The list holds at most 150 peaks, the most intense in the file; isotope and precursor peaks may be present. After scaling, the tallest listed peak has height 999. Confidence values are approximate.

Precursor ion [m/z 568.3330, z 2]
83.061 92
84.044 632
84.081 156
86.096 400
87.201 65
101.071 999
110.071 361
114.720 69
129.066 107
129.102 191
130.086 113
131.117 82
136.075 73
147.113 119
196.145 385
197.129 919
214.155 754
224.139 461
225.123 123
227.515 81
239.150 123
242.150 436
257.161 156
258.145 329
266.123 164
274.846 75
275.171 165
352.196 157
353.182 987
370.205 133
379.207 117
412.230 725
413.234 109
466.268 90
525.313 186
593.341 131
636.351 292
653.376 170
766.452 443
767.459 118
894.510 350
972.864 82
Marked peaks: 147.113 y1 +K, 275.171 y2 +Q, 412.230 y3 +H, 525.313 y4 +I, 653.376 y5 +Q, 766.452 y6 +L, 894.510 y7 +Q, 242.150 b2 +QL, 370.205 b3 +Q, 129.102 y1-H2O, 130.086 y1-NH3, 257.161 y2-H2O, 258.145 y2-NH3, 636.351 y5-NH3, 224.139 b2-H2O, 225.123 b2-NH3, 352.196 b3-H2O, 353.182 b3-NH3, 466.268 b4-NH3, 593.341 b5-H2O, 101.071 a1, 214.155 a2, 266.123 internal-HQ, 379.207 internal-QIH, 84.044 Q-NH3 immonium, 84.081 K-NH3 immonium, 86.096 L/I immonium, 110.071 H immonium, 413.234 y3 iso1, 767.459 y6 iso1
Plausible peptides: {"QLQLQIHQK": "confident, 99%"}
PTMs: none | Explained intensity: 82% | Bonds covered: 7 of 8 | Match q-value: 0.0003

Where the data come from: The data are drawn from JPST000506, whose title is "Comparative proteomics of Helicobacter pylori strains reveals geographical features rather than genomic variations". Protease: trypsin.